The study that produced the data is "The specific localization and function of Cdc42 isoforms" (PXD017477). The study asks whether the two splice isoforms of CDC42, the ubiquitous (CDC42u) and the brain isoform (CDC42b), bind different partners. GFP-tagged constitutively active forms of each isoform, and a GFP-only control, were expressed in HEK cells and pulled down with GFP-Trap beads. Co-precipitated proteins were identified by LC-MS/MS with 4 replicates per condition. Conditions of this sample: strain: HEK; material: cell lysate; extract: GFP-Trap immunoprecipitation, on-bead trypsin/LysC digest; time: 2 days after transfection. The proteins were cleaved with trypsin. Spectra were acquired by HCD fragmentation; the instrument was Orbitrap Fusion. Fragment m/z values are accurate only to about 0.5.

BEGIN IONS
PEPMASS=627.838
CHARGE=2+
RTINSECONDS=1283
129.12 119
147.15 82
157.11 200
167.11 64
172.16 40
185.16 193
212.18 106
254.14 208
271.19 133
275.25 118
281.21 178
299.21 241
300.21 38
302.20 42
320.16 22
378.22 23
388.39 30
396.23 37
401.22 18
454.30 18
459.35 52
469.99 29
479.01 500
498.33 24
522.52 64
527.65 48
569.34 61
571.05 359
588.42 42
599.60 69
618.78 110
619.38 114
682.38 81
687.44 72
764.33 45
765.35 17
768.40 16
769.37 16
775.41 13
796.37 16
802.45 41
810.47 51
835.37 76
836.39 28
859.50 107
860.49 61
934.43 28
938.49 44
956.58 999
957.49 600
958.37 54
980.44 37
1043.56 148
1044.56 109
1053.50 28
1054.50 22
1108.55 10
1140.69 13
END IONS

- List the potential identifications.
  1) LPQDDLQGIQK (99%)

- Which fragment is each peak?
  y10^2 (571.05), y1-18 (129.12), y2 (275.25), precursor-18^2 (618.78), y1 (147.15), b6 (682.38), b5 (569.34), b7 (810.47), b9 (980.44), y3 (388.39), b4 (454.30), b10 (1108.55)

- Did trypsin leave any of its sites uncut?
  No missed cleavages.

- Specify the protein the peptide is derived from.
  Matrix metalloproteinase-24 (MMP24, Q9Y5R2), residues 314 to 324.